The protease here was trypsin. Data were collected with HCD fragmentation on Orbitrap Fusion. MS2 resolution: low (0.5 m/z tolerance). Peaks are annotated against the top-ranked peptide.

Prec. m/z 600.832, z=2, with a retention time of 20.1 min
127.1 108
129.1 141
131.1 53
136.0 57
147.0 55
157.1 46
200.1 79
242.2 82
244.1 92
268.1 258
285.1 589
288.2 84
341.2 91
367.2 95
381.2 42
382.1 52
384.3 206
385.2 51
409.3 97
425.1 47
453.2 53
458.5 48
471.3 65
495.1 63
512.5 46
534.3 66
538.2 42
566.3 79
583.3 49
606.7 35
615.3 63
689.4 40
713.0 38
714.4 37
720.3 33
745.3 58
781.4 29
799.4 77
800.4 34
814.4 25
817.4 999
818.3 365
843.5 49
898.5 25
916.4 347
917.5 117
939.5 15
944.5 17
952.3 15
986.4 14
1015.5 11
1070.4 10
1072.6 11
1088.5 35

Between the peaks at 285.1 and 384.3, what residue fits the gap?
Peak-to-peak difference 99.2; matches valine (V), residue mass 99.1.

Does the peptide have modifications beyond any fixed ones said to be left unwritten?
The answer is no.

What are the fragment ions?
129.1 is a1, 157.1 is y1-18, 268.1 is b2-17, 285.1 is b2, 367.2 is b3-17, 384.3 is b3, 385.2 is b3 iso1, 409.3 is y6^2+, 495.1 is b4-17, 689.4 is y5, 714.4 is a6, 799.4 is y6-18, 817.4 is y6, 818.3 is y6 iso1, 916.4 is y7, 917.5 is y7 iso1

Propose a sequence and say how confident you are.
RQVQTERQR (prob. 0.95)